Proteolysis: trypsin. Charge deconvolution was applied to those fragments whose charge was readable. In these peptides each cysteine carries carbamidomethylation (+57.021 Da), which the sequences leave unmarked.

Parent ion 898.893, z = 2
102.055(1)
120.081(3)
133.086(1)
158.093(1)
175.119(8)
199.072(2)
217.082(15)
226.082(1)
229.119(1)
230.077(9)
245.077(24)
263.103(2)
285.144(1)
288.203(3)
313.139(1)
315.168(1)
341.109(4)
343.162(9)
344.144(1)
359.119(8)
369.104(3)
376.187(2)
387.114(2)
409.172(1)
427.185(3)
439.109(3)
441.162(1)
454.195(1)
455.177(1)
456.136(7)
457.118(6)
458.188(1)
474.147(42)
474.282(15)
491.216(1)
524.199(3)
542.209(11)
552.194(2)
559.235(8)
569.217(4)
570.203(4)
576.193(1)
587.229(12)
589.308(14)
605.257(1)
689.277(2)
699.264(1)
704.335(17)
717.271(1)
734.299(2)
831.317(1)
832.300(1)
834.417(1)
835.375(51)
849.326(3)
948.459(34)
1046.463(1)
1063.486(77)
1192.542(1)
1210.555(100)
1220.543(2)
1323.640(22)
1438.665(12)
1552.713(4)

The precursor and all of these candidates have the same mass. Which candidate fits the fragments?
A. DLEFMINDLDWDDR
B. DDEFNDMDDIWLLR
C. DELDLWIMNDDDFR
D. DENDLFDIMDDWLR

Candidate D. Matching b and y ions: 2 for A, 2 for B, 3 for C and 18 for D.

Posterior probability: 99%
Fragment matches:
imm E 102.055
imm F 120.081
y1-NH3 158.093
y1 175.119
a2 217.082
int(DL) 229.119
int(ND) 230.077
b2 245.077
int(FD) 263.103
y2 288.203
b3-H2O 341.109
int(NDL) 343.162
b3 359.119
int(DLF) 376.187
b4-H2O 456.136
b4-NH3 457.118
b4 474.147
y3 474.282
int(DLFD) 491.216
a5 559.235
b5-H2O 569.217
b5-NH3 570.203
b5 587.229
y4 589.308
y5 704.335
b6-NH3 717.271
b6 734.299
b7-H2O 831.317
b7-NH3 832.300
y6 835.375
b7 849.326
y7 948.459
y8-NH3 1046.463
y8 1063.486
y9-H2O 1192.542
y9 1210.555
y10 1323.640
y11 1438.665
y12 1552.713